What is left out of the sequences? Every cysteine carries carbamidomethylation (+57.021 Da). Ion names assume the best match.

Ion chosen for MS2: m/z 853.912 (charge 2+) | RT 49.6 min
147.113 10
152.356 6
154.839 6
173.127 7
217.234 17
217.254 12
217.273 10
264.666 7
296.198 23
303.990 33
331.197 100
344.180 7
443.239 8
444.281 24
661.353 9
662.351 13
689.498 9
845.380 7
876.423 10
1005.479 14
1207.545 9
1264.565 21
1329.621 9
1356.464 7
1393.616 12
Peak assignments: y1 = 147.113, a2 = 173.127, b3-H2O = 296.198, y3 = 331.197, internal-TLE = 344.180, y4 = 444.281, y9 = 1005.479, y11 = 1207.545, y12 = 1264.565, y13-CH4SO = 1329.621, y13 = 1393.616
Peptide matches:
- VTLEGDSEEM(ox)GVIPSK - 90%
Modifications: oxidation on M10
Chemical formula: C71H119N17O29S
Matched intensity: 61%
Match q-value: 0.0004
Protein match: Discs large MAGUK scaffold protein 2 (DLG2, A0AAA9SXC4)
Taxon: Bos taurus
Observed mass: 1705.809 Da
Residues the ladder does not order: V1-L3, D6-S7, E8-V12, P14-S15

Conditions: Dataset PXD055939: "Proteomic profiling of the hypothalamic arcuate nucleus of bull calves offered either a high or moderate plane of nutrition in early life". Species: Bos taurus. The study asks how a high versus moderate plane of nutrition from 2 to 12 weeks of age affects the proteome of the hypothalamic arcuate nucleus in dairy bull calves, in the context of earlier reproductive development. Arcuate nucleus tissue was collected at 12 weeks of age from calves in both diet groups and analysed by label-free proteomics, alongside miRNA and mRNA sequencing. Digested with trypsin. Which instrument and fragmentation? Q Exactive HF and HCD.